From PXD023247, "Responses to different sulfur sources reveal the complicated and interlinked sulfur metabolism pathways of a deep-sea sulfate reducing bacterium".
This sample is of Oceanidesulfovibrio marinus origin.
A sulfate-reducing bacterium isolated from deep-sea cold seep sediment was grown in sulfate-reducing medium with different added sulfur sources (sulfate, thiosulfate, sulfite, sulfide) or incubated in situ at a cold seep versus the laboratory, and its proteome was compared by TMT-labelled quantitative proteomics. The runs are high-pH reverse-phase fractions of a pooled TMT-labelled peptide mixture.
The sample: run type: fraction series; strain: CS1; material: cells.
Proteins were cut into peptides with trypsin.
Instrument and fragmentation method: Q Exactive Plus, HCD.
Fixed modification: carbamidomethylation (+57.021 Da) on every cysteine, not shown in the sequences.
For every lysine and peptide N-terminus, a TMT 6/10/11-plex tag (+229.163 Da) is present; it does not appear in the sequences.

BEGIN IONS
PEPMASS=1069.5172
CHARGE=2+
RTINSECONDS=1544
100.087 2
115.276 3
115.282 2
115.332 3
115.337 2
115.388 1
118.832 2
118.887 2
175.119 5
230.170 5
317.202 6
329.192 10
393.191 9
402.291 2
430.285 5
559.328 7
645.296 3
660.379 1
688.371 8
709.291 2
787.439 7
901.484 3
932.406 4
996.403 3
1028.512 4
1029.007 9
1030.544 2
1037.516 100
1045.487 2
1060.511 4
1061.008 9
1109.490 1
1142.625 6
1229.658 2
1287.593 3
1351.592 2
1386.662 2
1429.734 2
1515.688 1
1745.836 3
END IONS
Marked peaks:
mz,ion
175.119,y1
393.191,y3
709.291,y6
996.403,y9
1109.490,y10
1351.592,y12
317.202,b1
430.285,b2
559.328,b3
688.371,b4
787.439,b5
901.484,b6
1142.625,b8
1229.658,b9
1429.734,b11
1745.836,b14
329.192,y3-CH4SO
645.296,y6-CH4SO
932.406,y9-CH4SO
1045.487,y10-CH4SO
1287.593,y12-CH4SO
1386.662,y13-CH4SO
402.291,a2
660.379,a4
1037.516,parent-CH4SO^2
1060.511,parent-H2O^2
1061.008,parent-NH3^2
230.170,tag ion
Call: SIEEVNQISAENSDAM[+15.9949]R
Confidence in the match: 0.99
Runners-up: none
PTMs: oxidation on M16
Monoisotopic mass: 2137.0160 Da
Error: +1.8 ppm
Neutral mass: 2137.020 Da